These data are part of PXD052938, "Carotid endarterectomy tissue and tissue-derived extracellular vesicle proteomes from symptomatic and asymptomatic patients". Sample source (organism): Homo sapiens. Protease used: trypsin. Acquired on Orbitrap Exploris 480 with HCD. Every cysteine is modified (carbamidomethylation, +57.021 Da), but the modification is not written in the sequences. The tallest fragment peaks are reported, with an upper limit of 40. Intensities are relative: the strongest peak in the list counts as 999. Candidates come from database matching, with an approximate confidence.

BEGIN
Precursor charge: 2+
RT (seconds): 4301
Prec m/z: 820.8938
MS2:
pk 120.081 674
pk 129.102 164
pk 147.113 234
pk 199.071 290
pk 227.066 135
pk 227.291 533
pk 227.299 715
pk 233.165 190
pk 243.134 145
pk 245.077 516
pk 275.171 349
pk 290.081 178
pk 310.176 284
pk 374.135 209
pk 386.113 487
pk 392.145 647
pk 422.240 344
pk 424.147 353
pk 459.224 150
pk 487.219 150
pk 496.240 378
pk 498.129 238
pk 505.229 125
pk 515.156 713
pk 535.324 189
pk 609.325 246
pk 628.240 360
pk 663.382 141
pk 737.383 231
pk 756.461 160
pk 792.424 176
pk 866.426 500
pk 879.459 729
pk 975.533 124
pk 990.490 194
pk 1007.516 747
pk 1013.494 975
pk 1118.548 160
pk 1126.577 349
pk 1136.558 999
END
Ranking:
1. EDFLEQSEQLFGAK (confidence 99%)
Chemical formula: C73H109N17O26
Theoretical neutral mass: 1639.7730 Da
Error: +0.0 ppm
Matched intensity: 49%
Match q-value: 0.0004
Protein match: Alpha-2-antiplasmin (SERPINF2, P08697)
Precursor neutral mass: 1639.773 Da
Assigned peaks: y1 147.113, y3 275.171, y4 422.240, y5 535.324, y6 663.382, y7 792.424, y8 879.459, y9 1007.516, y10 1136.558, b2 245.077, b3 392.145, b4 505.229, y1-H2O 129.102, y9-NH3 990.490, y10-H2O 1118.548, b2-H2O 227.066, b3-H2O 374.135, b4-H2O 487.219, internal-LE 243.134, imm(F) 120.081